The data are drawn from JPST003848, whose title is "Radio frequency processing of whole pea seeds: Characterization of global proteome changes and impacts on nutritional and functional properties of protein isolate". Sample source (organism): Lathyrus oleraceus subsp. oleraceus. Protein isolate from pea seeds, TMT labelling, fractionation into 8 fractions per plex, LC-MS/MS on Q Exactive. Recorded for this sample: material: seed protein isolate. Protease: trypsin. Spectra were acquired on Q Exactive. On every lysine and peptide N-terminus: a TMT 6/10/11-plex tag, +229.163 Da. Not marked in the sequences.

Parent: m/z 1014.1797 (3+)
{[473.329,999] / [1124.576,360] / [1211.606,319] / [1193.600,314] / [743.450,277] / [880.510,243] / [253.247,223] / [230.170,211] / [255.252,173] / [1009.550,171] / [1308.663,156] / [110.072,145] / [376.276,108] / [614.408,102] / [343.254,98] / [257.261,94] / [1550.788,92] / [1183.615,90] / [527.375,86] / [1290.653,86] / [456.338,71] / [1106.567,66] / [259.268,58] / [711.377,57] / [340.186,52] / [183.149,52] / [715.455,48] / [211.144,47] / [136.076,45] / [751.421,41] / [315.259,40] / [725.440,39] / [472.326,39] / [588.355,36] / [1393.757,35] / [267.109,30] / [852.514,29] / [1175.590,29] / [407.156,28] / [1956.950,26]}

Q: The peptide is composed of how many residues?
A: Residues: 22.

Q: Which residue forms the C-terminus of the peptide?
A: Lysine (K).

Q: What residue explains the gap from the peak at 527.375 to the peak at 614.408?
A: A difference of 87.033 is observed; it matches serine (S), residue mass 87.032.

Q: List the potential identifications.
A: IIASEHEDSPLEYNEYAVYDPK - 0.99

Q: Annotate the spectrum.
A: 376.276 [y1]; 473.329 [y2]; 588.355 [y3]; 751.421 [y4]; 343.254 [b1]; 456.338 [b2]; 527.375 [b3]; 614.408 [b4]; 743.450 [b5]; 880.510 [b6]; 1009.550 [b7]; 1124.576 [b8]; 1211.606 [b9]; 1308.663 [b10]; 711.377 [b11^2]; 1550.788 [b12]; 1956.950 [b15]; 725.440 [b5-18]; 1106.567 [b8-18]; 1193.600 [b9-18]; 1290.653 [b10-18]; 315.259 [a1]; 715.455 [a5]; 852.514 [a6]; 1183.615 [a9]; 183.149 [int. PL-28]; 211.144 [int. PL]; 267.109 [int. EH]; 340.186 [int. PLE]; 407.156 [int. EYN]; 110.072 [immonium H]; 136.076 [immonium Y]; 230.170 [tag ion]

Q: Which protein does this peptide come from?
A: Poly [ADP-ribose] polymerase (KIW84_074439, A0A9D4VTX5, Pisum sativum), residues 769 to 790.

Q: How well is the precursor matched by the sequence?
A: From the calculated m/z, 1014.1779, an error of +1.8 ppm follows.

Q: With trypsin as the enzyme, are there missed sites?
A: None were missed.